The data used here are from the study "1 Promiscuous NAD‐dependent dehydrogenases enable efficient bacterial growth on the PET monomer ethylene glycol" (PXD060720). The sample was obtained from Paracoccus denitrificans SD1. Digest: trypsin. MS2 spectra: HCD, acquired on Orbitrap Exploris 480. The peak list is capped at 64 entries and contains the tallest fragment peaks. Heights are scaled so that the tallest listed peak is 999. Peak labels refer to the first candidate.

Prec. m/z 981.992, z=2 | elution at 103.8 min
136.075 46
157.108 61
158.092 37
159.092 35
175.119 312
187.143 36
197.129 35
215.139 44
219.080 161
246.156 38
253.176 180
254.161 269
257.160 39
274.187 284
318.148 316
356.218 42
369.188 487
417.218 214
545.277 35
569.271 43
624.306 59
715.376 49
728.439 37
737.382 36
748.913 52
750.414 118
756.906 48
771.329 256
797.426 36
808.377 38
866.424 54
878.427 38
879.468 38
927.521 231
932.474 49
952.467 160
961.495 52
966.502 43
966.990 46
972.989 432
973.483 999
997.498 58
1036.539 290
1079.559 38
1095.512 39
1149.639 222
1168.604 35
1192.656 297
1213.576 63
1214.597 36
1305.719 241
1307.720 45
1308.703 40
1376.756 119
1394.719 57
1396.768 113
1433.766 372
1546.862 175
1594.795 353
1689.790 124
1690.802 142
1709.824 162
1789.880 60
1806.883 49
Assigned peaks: 175.12 = y1 | 274.19 = y2 | 750.41 = y6 | 879.47 = y7 | 966.50 = y8 | 1079.56 = y9 | 1192.66 = y10 | 1394.72 = y12 | 1594.80 = y14 | 1709.82 = y15 | 1806.88 = y16 | 254.16 = b2 | 369.19 = b3 | 569.27 = b5 | 771.33 = b7 | 997.50 = b9 | 1213.58 = b11 | 1689.79 = b15 | 157.11 = y1-H2O | 158.09 = y1-NH3 | 257.16 = y2-NH3 | 972.99 = precursor-H2O^2 | 973.48 = precursor-NH3^2 | 1690.80 = b15+i
Rank 1: RPDAESDLISEFLSEVR
P(correct): 0.99
Elemental formula: C84H135N23O31; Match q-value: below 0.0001; Organism: Paracoccus denitrificans